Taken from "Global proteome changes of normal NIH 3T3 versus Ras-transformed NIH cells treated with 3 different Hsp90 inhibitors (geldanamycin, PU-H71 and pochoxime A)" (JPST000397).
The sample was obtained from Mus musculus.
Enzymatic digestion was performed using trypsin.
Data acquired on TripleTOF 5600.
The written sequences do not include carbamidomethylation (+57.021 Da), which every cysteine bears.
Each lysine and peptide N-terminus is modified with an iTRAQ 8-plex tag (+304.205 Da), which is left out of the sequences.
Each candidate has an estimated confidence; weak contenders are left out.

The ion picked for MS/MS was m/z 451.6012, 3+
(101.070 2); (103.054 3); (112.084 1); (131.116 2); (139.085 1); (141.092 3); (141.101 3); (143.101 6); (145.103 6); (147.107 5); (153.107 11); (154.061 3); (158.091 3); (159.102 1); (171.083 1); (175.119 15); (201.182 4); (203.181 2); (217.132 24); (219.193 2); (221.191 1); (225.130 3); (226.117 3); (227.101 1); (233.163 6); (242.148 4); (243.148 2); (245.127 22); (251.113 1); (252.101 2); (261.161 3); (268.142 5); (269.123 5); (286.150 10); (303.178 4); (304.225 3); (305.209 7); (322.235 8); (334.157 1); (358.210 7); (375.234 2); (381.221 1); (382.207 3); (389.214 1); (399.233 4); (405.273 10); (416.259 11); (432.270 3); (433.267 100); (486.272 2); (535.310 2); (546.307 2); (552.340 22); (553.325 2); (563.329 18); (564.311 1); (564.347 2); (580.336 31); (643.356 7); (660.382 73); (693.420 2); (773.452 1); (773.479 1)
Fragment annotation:
ion	m/z
y_1	175.119
y_2	303.178
y_3	416.259
y_4	563.329
y_5	660.382
y_6	773.479
b_1	433.267
b_2	580.336
b_3	693.420
y_1-17	158.091
y_2-17	286.150
y_3-17	399.233
y_4-17	546.307
y_5-17	643.356
b_4-17	773.452
a_1	405.273
a_2	552.340
int PF-28	217.132
int FL-28	233.163
int LQ	242.148
int PF	245.127
int FL	261.161
int FLP	358.210
int PFLQ	486.272
immonium Q	101.070
whole tag	305.209
Top candidate: QFLPFLQR (99%)
Modified residues: only the fixed ones; Molecular formula: C58[13C]7H101N16[15N]O14; Theoretical neutral mass: 1351.7919 Da; Error: -7.5 ppm; Backbone bonds with an ion: 7 of 7; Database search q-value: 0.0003; From protein: Staphylococcal nuclease domain-containing protein 1 (Snd1, Q78PY7); Order taken from the database: none